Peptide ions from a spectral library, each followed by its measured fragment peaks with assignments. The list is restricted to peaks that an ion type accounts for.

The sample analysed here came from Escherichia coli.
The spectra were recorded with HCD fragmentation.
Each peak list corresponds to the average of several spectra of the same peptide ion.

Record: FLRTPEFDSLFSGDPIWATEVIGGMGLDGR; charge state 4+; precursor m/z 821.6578
227.10 45 PE internal
228.14 55 IGG internal
231.10 49 TE internal
232.14 315 y2
233.17 90 a2
235.11 47 FS internal
261.16 56 b2
316.15 55 y6-NH3(2+)
347.17 72 y3
397.23 67 PIW internal
407.16 63 FSGD internal
460.25 57 y4
468.26 77 PIWA internal
503.76 54 b8(2+)
517.28 256 y5
538.27 129 b9-H2O(2+)
547.27 153 b9(2+)
594.81 86 b10-H2O(2+)
603.82 91 b10(2+)
648.32 99 y6
677.35 57 b11(2+)
698.36 61 PIWATE internal
705.34 387 y7
762.36 999 y8
875.45 508 y9
891.48 68 b7
974.52 233 y10
1006.51 169 b8
1075.53 205 b9-H2O
1093.54 276 b9
1103.56 106 y11
1104.55 74 y11 M+1
1178.63 91 a10
1188.61 46 b10-H2O
1204.61 177 y12
1206.62 364 b10
1275.65 148 y13
1353.68 72 b11
1461.73 115 y14
How sure: near certain, 99%

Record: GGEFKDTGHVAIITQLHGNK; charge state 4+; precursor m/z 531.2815
101.07 365 Q immonium
102.06 219 E immonium
110.07 999 H immonium
115.05 115 b2
120.08 582 F immonium
129.10 978 y1-H2O
130.09 285 y1-NH3
147.11 582 y1
244.09 154 b3
318.18 201 y3
455.23 273 y4
465.21 367 b9(2+)
514.74 162 b10(2+)
550.26 419 b11(2+)
568.32 126 y5
606.80 170 b12(2+)
634.27 68 b6
696.38 101 y6
792.35 182 b8
797.42 288 y7
910.50 159 y8
929.40 122 b9
How sure: near certain, 99%

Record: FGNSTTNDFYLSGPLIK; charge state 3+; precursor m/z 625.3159
120.08 999 F immonium
127.09 120 GP-CO internal
129.10 220 y1-H2O
130.09 87 y1-NH3
136.08 900 Y immonium
147.11 126 y1
155.08 185 GP internal
173.13 60 LS-CO internal
177.10 30 a2
183.15 127 PL-CO internal
201.12 52 LS internal
202.08 28 NS internal
205.10 48 b2
211.14 115 PL internal
224.10 31 SGP-H2O internal
230.08 41 ND internal
235.11 32 DF-CO internal
242.11 130 SGP internal
242.19 30 y2-H2O
260.20 125 y2
263.10 29 DF internal
268.17 213 GPL internal
319.14 44 b3
324.23 40 PLI internal
331.13 44 TND internal
381.25 42 GPLI internal
432.17 35 TTND internal
470.34 99 y4
527.36 198 y5
614.39 480 y6
727.47 279 y7
820.31 44 b8-NH3
837.34 84 b8
838.34 36 b8 M+1
890.54 154 y8
How sure: near certain, 99%

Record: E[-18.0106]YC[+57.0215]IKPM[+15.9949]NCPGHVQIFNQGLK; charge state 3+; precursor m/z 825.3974
101.07 155 Q immonium
104.05 59 M immonium
110.07 999 H immonium
120.08 377 F immonium
129.10 992 y1-H2O
130.09 176 y1-NH3
133.04 601 C(cam) immonium
136.08 800 Y immonium
147.11 301 y1
247.11 201 a2
260.20 48 y2
275.10 185 b2
317.22 203 y3
391.21 51 PGHV internal
428.25 160 y4-NH3
435.13 470 b3
559.32 186 y5
706.38 157 y6
819.47 142 y7
930.50 93 y8-NH3
947.53 68 y8
1046.59 172 y9
1337.72 63 y12
How sure: near certain, 99%